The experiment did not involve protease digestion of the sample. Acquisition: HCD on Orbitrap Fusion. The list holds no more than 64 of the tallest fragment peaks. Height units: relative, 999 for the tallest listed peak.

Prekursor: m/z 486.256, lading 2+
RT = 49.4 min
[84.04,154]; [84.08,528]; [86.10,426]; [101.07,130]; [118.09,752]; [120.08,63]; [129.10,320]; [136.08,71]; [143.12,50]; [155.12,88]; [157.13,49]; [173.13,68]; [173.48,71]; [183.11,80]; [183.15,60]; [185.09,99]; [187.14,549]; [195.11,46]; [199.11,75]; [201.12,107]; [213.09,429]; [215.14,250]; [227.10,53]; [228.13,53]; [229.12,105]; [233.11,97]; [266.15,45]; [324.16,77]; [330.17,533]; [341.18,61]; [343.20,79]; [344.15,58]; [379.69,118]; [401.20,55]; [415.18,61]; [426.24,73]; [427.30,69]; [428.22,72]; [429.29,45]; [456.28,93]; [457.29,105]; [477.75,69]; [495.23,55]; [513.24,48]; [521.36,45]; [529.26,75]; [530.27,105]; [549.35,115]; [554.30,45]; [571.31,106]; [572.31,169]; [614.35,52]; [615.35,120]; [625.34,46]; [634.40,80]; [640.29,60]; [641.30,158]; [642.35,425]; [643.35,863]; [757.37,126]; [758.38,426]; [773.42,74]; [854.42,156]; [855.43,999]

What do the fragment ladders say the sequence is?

Precursor neutral mass is 970.497 Da (m/z 486.256, charge state 2+).

y series | from C-terminus | start H2O + H+ (19.018):
y1 118.09: +99.07 = V
y2 233.11: +115.02 = D
y3 330.17: +97.06 = P
y4 401.20: +71.03 = A
Between the last y ion and the whole peptide (MH+): 570.30 = an unassigned stretch

Take a proton (1.007) as the start and read the b series from the N-terminus:
b? 343.20: +342.19 = possibly R + W (order not shown)
b? 456.28: +113.08 = L/I
b? 571.31: +115.03 = D
b? 642.35: +71.04 = A
b? 854.42: +212.07 = possibly D + P (order not shown)
Interval from the last b ion to the full peptide (MH+ less H2O): 99.07 = V

Putting the steps together: <gap 342.19>LDAPDV. This is not a full sequence. Leu and Ile weigh the same, so both are written L.

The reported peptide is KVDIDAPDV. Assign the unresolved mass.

- KVD: calculated 342.190, observed 342.19
Calculated mass 970.497 Da; observed 970.497 Da.

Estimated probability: 0.99
What each peak is: imm K-NH3 (84.08); imm L/I (86.10); y1 (118.09); y2 (233.11); y3 (330.17); b3 (343.20); internal DID (344.15); y4 (401.20); internal DIDA (415.18); b4 (456.28); b5 (571.31); a6 (614.35); b6 (642.35); b8 (854.42)